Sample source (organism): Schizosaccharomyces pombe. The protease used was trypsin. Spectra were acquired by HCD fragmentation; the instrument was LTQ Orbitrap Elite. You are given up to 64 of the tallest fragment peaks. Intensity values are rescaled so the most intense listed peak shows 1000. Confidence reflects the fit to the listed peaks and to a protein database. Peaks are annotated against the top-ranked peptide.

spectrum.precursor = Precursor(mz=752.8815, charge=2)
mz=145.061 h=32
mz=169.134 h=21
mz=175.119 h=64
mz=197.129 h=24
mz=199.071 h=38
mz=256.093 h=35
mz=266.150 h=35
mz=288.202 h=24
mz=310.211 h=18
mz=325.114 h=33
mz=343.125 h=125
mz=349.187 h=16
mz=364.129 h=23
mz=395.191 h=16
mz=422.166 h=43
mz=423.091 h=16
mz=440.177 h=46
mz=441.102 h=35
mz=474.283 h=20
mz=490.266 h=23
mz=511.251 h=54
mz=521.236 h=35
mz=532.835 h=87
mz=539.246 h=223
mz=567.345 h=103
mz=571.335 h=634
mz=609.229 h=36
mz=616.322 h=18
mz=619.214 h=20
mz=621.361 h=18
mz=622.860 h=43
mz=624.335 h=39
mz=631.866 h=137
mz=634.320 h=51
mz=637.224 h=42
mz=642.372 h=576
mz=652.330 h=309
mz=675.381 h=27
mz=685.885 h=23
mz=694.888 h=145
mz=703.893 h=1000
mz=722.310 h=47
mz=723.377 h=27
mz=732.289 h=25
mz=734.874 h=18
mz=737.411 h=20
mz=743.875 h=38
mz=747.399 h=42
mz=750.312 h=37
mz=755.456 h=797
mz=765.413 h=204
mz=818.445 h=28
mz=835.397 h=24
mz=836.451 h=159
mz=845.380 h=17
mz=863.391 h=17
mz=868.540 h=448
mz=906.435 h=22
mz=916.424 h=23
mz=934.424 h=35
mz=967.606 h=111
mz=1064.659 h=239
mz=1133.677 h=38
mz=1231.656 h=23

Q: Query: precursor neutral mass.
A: The m/z less the proton mass (1.00728), all multiplied by 2, is 1503.748 Da.

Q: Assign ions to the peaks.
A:
mz,ion
145.061,b2
169.134,int. PV-CO
175.119,y1
197.129,int. PV
256.093,b3-H2O
288.202,y2
310.211,int. PVI
343.125,b4-H3PO4
364.129,int. S(+79.97)PV
423.091,b4-H2O
440.177,b5-H3PO4
441.102,b4
474.283,y3
532.835,y9^2
539.246,b6-H3PO4
567.345,y10-H3PO4^2
571.335,y4
609.229,a6
619.214,b6-H2O
631.866,y11-H3PO4^2
637.224,b6
642.372,y5
652.330,b7-H3PO4
675.381,y12-H3PO4^2
703.893,parent-H3PO4^2
722.310,a7
732.289,b7-H2O
743.875,parent-H2O^2
750.312,b7
755.456,y6
765.413,b8-H3PO4
835.397,a8
836.451,b9-H3PO4
845.380,b8-H2O
863.391,b8
868.540,y7
906.435,a9
916.424,b9-H2O
934.424,b9
967.606,y8
1064.659,y9
1133.677,y10-H3PO4
1231.656,y10

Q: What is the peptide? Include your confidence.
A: GSES(+79.97)PVILAPWLR
Conf.: 99%

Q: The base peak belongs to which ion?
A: Identity of m/z 703.893: parent-H3PO4^2 - the whole peptide after loss of phosphoric acid.

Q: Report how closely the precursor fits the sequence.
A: Using the theoretical m/z of 752.8816, one obtains an error of -0.2 ppm.

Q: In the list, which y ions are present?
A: y1, y2, y3, y4, y5, y6, y7, y8, y9 and y10.

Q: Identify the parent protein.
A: Pre-mRNA-splicing factor cwf22 (cwf22, Q9P6R9), residues 850 to 862.